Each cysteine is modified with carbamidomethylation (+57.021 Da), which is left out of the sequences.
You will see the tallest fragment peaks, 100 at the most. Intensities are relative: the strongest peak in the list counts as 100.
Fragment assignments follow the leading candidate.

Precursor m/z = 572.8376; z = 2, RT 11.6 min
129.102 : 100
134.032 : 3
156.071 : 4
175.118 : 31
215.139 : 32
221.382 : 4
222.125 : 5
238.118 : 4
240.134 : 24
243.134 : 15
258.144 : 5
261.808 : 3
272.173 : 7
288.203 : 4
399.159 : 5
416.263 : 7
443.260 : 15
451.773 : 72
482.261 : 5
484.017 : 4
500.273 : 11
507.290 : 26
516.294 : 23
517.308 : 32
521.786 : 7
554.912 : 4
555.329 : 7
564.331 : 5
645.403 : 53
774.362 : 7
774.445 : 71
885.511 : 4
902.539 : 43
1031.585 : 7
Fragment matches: 451.773: y_7++, 774.445: y_6, 645.403: y_5, 902.539: y_7, 215.139: a_2, 517.308: y_4, 175.118: y_1, 507.290: y_8-H2O++, 240.134: int(EK-H2O), 516.294: y_8++, 243.134: b_2, 443.260: y_7-NH3++, 500.273: b_4, 416.263: y_3, 1031.585: y_8, 482.261: b_4-H2O, 258.144: int(EK), 885.511: y_7-NH3, 288.203: y_2
Suggested sequence: LEKEKTQLR [firm]
Modified residues: none
Formula: C49H89N15O16
Monoisotopic mass: 1143.6612 Da
Mass error: -0.5 ppm
Backbone bonds with an ion: 8 of 8
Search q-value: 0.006
Order not fixed by the main ion series: none

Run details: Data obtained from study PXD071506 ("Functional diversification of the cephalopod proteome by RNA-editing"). Species in the dataset: Homo sapiens and Doryteuthis pealeii. Proteins were digested with trypsin. Instrument: Orbitrap Exploris 480 (fragmentation by HCD).